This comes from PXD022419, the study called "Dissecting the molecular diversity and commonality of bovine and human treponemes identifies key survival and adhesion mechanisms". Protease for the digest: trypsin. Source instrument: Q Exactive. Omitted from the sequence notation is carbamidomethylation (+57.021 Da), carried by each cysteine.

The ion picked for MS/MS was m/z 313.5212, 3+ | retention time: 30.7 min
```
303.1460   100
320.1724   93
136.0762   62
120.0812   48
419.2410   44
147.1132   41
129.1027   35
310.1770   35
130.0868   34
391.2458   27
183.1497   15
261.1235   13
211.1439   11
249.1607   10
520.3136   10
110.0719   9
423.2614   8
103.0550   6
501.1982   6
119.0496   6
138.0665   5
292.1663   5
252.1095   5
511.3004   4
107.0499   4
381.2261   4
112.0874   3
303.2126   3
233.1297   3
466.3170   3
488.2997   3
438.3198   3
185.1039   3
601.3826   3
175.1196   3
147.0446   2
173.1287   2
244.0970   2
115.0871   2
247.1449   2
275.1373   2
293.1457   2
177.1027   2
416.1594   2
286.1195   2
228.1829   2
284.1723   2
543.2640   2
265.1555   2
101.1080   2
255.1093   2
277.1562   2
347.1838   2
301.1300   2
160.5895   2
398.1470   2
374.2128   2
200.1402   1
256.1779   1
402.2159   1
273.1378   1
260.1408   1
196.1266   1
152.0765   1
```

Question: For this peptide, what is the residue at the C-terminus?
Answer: That is lysine (K).

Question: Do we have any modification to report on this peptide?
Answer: The answer is no.

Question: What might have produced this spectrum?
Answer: YRVPLYK
Match probability: 99%

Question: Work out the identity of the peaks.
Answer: imm K at 101.1080, imm R-17 at 112.0874, y1-18 at 129.1027, y1-17 at 130.0868, imm Y at 136.0762, y1 at 147.1132, b2-17^2 at 152.0765, b2^2 at 160.5895, internal-PL-28 at 183.1497, internal-PL at 211.1439, internal-RV-28 at 228.1829, internal-LY-28 at 249.1607, internal-RV at 256.1779, internal-LY at 277.1562, y2-18 at 292.1663, b2-17 at 303.1460, y2 at 310.1770, b2 at 320.1724, a3 at 391.2458, b3-17 at 402.2159, b3 at 419.2410, y3 at 423.2614, internal-RVPL at 466.3170, y4 at 520.3136

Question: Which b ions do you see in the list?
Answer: b2 and b3.

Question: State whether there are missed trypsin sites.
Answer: Yes: after R2 (1 in all).

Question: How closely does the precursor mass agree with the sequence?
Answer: The calculated m/z equals 313.5201; accordingly, the error equals +3.4 ppm.